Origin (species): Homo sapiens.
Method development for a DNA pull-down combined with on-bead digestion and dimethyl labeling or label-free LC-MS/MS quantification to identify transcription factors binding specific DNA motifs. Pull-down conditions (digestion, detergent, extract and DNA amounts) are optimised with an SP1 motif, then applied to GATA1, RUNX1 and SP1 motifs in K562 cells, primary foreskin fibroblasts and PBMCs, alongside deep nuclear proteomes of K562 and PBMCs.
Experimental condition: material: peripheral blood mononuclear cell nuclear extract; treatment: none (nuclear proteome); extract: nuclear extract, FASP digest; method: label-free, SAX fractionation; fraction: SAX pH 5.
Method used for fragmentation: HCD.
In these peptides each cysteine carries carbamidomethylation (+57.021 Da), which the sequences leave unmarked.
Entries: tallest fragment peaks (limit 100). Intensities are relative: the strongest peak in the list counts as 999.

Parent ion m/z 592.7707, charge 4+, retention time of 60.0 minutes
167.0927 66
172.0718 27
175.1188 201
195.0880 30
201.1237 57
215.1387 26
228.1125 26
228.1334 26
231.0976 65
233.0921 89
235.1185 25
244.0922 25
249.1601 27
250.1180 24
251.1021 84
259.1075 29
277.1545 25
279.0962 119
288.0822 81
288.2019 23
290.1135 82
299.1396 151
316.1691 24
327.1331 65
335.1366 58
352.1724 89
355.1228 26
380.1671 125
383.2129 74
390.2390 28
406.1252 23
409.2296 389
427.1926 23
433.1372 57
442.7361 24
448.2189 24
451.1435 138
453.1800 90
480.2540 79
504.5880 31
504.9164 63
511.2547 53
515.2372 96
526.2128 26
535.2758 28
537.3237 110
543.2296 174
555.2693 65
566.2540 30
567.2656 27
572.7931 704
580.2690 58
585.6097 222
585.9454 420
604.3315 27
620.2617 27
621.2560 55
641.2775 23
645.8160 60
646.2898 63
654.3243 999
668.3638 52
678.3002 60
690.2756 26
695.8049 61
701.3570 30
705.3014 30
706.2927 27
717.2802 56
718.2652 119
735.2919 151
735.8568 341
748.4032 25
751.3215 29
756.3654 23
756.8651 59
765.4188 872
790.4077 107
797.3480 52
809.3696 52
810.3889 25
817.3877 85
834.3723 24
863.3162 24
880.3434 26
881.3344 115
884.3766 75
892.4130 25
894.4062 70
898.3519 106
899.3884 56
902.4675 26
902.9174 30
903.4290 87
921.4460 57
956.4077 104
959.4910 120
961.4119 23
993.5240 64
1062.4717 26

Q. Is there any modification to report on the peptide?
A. The answer is no.

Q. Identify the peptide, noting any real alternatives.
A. YDGDIGNYYYGQGHPMKPHR
Match confidence: high, 99%

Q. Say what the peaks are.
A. 167.0927 GH-CO internal, 172.0718 GN internal, 175.1188 y1, 195.0880 GH internal, 235.1185 HP internal, 251.1021 a2, 279.0962 b2, 288.0822 DGD internal, 299.1396 YY-CO internal, 327.1331 YY internal, 335.1366 GNY internal, 380.1671 GQGH internal, 383.2129 y6^2, 409.2296 y3, 433.1372 b4-H2O, 448.2189 IGNY internal, 451.1435 b4, 480.2540 y8^2, 537.3237 y4, 572.7931 y10^2, 621.2560 b6, 645.8160 y11-NH3^2, 654.3243 y11^2, 668.3638 y5, 717.2802 b7-H2O, 718.2652 b7-NH3, 735.2919 b7, 735.8568 y12^2, 765.4188 y6, 817.3877 y13^2, 880.3434 b8-H2O, 881.3344 b8-NH3, 894.4062 y15-NH3^2, 898.3519 b8, 902.4675 y7, 902.9174 y15^2, 959.4910 y8